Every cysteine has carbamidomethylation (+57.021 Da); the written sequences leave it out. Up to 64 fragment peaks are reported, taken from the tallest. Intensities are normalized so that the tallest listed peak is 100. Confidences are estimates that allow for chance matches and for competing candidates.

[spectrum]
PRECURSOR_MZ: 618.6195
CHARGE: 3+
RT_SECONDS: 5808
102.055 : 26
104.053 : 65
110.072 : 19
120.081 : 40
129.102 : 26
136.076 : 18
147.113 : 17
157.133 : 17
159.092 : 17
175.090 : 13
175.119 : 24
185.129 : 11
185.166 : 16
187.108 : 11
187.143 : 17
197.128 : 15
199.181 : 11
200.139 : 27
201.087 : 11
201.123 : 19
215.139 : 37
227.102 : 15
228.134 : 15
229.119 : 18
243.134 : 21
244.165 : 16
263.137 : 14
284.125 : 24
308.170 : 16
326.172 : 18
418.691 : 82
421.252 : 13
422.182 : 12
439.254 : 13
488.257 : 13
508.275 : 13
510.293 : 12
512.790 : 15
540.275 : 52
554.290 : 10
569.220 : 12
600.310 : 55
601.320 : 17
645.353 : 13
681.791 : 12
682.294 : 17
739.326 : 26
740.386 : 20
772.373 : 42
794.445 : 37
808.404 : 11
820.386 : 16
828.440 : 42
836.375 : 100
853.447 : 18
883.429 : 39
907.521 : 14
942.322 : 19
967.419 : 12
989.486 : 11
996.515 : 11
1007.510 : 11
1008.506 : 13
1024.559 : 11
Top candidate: EITIAETEMPGLM[Oxidation]SCR
Confidence in the match: 99%
Mods: oxidation on M13
Formula: C75H128N20O28S3
Precursor error: -0.1 ppm
Cleavages seen: 8 of 15
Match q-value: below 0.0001
Precursor neutral mass: 1852.837 Da
Order taken from the database: E1-I2, T3-E8, S14-C15
Ions assigned:
- y_1+ +R, 175.119
- y_3+ +SC, 422.182
- y_4+ +M[Oxidation], 569.220
- y_5+ +L, 682.294
- y_6+ +G, 739.326
- y_7+ +P, 836.375
- y_7++, 418.691
- y_8+ +M, 967.419
- b_2+ +EI, 243.134
- y_7-CH4SO+, 772.373
- b_3-H2O+, 326.172
- b_4-H2O+, 439.254
- b_5-H2O+, 510.293
- b_7-H2O+, 740.386
- a_1+, 102.055
- a_2+, 215.139
- immonium M, 104.053

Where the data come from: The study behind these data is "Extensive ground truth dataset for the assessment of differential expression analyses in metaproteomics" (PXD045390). Proteins were cut into peptides with trypsin. Fragment spectra were generated by HCD and measured on Orbitrap Exploris 480.